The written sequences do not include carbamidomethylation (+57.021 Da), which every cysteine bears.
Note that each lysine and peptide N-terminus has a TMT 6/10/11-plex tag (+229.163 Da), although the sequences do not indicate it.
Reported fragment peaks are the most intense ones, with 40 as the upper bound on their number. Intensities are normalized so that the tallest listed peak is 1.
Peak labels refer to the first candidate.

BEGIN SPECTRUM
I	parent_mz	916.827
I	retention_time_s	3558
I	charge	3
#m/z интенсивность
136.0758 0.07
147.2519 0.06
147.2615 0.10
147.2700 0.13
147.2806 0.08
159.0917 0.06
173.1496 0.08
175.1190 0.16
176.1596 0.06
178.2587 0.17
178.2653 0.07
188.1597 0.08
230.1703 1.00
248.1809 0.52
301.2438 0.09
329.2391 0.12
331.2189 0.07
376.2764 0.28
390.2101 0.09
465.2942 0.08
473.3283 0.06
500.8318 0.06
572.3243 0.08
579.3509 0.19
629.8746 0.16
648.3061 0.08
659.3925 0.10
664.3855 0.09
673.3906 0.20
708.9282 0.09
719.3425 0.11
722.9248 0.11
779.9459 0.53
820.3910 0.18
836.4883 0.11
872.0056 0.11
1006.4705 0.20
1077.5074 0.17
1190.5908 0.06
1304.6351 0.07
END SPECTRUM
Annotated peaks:
- 175.1190: y_1 +R
- 390.2101: y_3 +NT
- 648.3061: y_6 +GSN
- 719.3425: y_7 +A
- 820.3910: y_8 +T
- 1006.4705: y_9 +W
- 1077.5074: y_10 +A
- 1190.5908: y_11 +L
- 1304.6351: y_12 +N
- 329.2391: b_1 +V
- 572.3243: b_3 +NE
- 465.2942: b_4^2+ +K
- 579.3509: b_6^2+ +VE
- 629.8746: b_7^2+ +T
- 673.3906: b_8^2+ +S
- 722.9248: b_9^2+ +V
- 779.9459: b_10^2+ +N
- 836.4883: b_11^2+ +L
- 872.0056: b_12^2+ +A
- 664.3855: b_8-H2O^2+
- 301.2438: a_1
- 159.0917: immonium W
- 230.1703: tag ion
Proposed peptides:
1. VNEKVETSVNLAWTAGSNNTR (prob. 0.99)
Modified residues: only the fixed ones | From protein: Non-selective voltage-gated ion channel VDAC3 (Vdac3, A0A3L7IDB5) | Protein positions: 198-218 | Taxon: Cricetulus griseus | Observed mass: 2747.459 Da | Order not fixed by the main ion series: N2-E3, V5-E6, G16-N18, N19-T20

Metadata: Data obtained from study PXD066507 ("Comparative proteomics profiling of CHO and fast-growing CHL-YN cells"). Species sampled: Cricetulus griseus. Conditions of this sample: tmt channels: CHO-K1-IgG cells, CHL-YN-IgG cells, lung tissue (triplicates); fraction: 12. The protein sample was treated with trypsin for digestion. MS/MS on Orbitrap Fusion Lumos, fragmentation by HCD.